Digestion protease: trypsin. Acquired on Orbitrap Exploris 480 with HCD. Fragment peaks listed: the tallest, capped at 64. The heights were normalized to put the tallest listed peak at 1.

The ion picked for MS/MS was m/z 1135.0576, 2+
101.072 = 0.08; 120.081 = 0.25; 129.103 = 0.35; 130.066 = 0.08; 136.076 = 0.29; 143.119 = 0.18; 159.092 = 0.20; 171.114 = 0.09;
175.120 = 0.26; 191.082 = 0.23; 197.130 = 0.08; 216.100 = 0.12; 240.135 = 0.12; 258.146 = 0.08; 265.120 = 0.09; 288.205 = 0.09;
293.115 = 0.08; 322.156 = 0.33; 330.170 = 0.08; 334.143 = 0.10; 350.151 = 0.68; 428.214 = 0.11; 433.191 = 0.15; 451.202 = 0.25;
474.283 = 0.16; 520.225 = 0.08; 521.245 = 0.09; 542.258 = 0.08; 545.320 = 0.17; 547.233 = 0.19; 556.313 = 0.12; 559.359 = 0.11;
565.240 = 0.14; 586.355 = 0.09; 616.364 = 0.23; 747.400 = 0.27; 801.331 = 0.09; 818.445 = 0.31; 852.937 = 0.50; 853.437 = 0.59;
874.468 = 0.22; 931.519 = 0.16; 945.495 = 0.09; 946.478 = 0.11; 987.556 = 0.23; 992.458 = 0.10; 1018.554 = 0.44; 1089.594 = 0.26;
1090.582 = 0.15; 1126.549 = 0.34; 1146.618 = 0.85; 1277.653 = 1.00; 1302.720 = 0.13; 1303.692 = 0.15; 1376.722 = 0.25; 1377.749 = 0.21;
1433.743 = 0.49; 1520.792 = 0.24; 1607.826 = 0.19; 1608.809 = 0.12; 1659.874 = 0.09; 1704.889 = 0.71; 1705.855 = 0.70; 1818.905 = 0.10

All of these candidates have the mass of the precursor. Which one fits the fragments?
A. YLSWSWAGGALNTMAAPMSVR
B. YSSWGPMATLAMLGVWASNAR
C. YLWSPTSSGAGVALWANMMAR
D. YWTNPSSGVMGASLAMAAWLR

Answer D: YWTNPSSGVMGASLAMAAWLR.

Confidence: near certain
What each peak is: 136.076 -> Imm-Y, 159.092 -> Imm-W, 175.120 -> y1, 216.100 -> internal-TN, 288.205 -> y2, 322.156 -> a2, 350.151 -> b2, 428.214 -> internal-PSSGV, 433.191 -> b3-H2O, 451.202 -> b3, 474.283 -> y3, 545.320 -> y4, 547.233 -> b4-H2O, 565.240 -> b4, 616.364 -> y5, 747.400 -> y6, 818.445 -> y7, 852.937 -> y17 2+, 853.437 -> y17 2+ 13C, 931.519 -> y8, 992.458 -> b9, 1018.554 -> y9, 1089.594 -> y10, 1126.549 -> precursor-NH3 2+, 1146.618 -> y11, 1277.653 -> y12, 1376.722 -> y13, 1433.743 -> y14, 1520.792 -> y15, 1607.826 -> y16, 1704.889 -> y17, 1818.905 -> y18